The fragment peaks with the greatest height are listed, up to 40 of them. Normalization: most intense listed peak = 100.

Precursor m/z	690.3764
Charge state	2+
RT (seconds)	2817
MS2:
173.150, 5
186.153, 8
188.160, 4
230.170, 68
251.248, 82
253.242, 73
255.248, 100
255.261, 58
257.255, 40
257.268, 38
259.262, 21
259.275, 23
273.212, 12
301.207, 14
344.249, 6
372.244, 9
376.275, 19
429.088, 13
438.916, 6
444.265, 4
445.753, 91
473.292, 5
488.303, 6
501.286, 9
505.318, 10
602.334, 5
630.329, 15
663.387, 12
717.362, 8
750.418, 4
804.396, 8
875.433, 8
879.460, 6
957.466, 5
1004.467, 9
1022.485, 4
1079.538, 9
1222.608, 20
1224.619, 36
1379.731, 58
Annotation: 230.170 (whole tag); 273.212 (a1); 301.207 (b1); 344.249 (a2); 372.244 (b2); 376.275 (y1); 473.292 (a3); 501.286 (b3); 505.318 (y2); 602.334 (a4); 630.329 (b4); 663.387 (y4); 717.362 (b5); 750.418 (y5); 804.396 (b6); 875.433 (b7); 879.460 (y6); 1004.467 (b8); 1079.538 (y8)
Sequence: [+229.1629]-AAEESSAEK[+229.1629] [very strong]
Modified residues: a TMT 6/10/11-plex tag on the N-terminus and a TMT 6/10/11-plex tag on K9
Calculated monoisotopic mass: 1378.7346 Da
Intensity explained: 25%
Bonds covered: 8 of 8
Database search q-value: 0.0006
From protein: LIM domain and actin-binding protein 1-like (A0A3Q2G8V0)
Residues: 43-51
Protein's organism: Cyprinodon variegatus
Order not shown by the fragments: none

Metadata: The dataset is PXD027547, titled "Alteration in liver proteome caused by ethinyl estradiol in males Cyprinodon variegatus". Taxonomy: Cyprinodon variegatus. Sample details: run type: fraction series; material: liver; sex: male; TMT mix: 5 ethinyl estradiol 100 ng/L pools and 5 solvent control (DMSO) pools; time: 7 days exposure. enzyme=trypsin. The experiment used LTQ Orbitrap Elite as its mass spectrometer.